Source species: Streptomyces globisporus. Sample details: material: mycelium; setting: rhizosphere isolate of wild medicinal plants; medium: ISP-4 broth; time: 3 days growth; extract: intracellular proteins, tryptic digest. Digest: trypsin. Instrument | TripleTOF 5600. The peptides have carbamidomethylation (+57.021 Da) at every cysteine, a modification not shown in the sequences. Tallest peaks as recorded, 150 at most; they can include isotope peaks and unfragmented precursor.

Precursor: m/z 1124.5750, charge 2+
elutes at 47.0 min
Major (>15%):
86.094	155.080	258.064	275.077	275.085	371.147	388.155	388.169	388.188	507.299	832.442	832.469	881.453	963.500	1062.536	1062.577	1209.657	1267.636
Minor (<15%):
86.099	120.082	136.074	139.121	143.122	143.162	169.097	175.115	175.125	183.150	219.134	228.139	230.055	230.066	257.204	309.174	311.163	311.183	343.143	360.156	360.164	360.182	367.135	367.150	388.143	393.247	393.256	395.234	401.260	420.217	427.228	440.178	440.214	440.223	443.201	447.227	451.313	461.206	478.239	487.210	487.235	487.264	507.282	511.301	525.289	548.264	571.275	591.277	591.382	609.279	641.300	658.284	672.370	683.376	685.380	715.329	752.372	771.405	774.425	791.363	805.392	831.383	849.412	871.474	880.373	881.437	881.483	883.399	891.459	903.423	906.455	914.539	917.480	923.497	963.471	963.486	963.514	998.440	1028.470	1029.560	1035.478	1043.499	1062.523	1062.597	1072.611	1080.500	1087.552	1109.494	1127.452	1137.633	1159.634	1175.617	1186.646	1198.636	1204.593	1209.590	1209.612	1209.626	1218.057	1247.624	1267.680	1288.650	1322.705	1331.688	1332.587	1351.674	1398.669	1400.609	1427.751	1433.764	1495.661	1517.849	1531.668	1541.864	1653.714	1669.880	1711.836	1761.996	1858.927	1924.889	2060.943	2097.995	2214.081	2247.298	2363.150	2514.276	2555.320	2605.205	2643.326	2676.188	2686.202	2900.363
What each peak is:
y1 +R 175.115
y4 +TSG 420.217
y8 832.442
y9 +M 963.486
y10 +V 1062.577
y11 +F 1209.626
y12 +L 1322.705
y17(2+) 881.453
b2 +CN 275.077
b3 +L 388.169
b4 +V 487.235
b6 +PG 641.300
y13-H2O 1433.764
b12-H2O 1267.636
b13-H2O 1398.669
a3 360.164
internal-PGVGE 440.214
immonium L/I 86.094
immonium F 120.082
Possible sequences:
#1 CNLVPGVGELFVMPTLTTSGR - 99%
Molecular formula: C98H162N26O30S2
Error: -1.7 ppm
Share of listed intensity explained: 23%
Backbone bonds with an ion: 11 of 20
Measured neutral mass: 2247.135 Da
Order not shown by the fragments: C1-N2, P5-G6, V7-E9, P14-T17, T18-G20